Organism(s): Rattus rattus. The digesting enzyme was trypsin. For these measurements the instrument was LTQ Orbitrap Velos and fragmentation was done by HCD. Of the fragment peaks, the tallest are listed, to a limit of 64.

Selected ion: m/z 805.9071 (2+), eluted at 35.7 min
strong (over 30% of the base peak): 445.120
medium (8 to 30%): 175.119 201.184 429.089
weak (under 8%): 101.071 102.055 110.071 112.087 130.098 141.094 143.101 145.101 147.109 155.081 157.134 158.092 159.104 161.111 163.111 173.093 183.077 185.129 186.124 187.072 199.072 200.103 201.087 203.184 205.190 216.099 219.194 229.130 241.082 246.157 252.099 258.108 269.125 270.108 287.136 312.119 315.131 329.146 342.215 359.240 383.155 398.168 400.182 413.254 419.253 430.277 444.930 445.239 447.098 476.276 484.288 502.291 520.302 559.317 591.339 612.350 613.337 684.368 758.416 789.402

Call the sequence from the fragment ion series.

The precursor's neutral mass is 1609.800 Da, given m/z 805.9071 and charge 2+.

The y-ion series, read from the C-terminus, with a start of 19.018 (water plus a proton):
y1 175.119: +156.101 = R
y2 246.157: +71.038 = A
y3 359.240: +113.083 = L/I
y4 430.277: +71.037 = A
y5 559.317: +129.040 = E
y7 758.416: +199.099 = perhaps A + Q (order unknown)
Whole peptide (MH+) minus the last y ion: 852.39 = an unresolved gap

b series, N-terminal residue first, counted from a proton (1.007):
b1 419.253: +418.246 = N with the terminal +304.21
b2 520.302: +101.049 = T
b3 591.339: +71.037 = A

The complement of y 758.416 lies 262.06 from b 591.339: perhaps D + M(+15.99) (order unknown)

So far the sequence reads (itraq8)-NTA<gap 262.06><gap 199.099>EALAR, with masses in place of the unread parts. Each L may be isoleucine.

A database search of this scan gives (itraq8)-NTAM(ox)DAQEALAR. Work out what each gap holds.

262.06: M(ox)D, 262.062 by calculation
199.099: AQ, 199.096 by calculation
Peptide mass: 1609.804 Da (calculated).

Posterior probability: 99%
Explained peaks: 175.12 is y1; 419.25 is b1; 430.28 is y4; 758.42 is y7; 329.15 is internal AQE; 158.09 is y1-NH3; 229.13 is y2-NH3; 101.07 is immonium Q; 520.30 is b2; 591.34 is b3; 112.09 is immonium R-NH3; 502.29 is b2-H2O; 789.40 is b5-CH4SO; 246.16 is y2; 102.06 is immonium E; 359.24 is y3; 342.22 is y3-NH3; 559.32 is y5; 315.13 is internal DAQ; 400.18 is internal AQEA; 413.25 is y4-NH3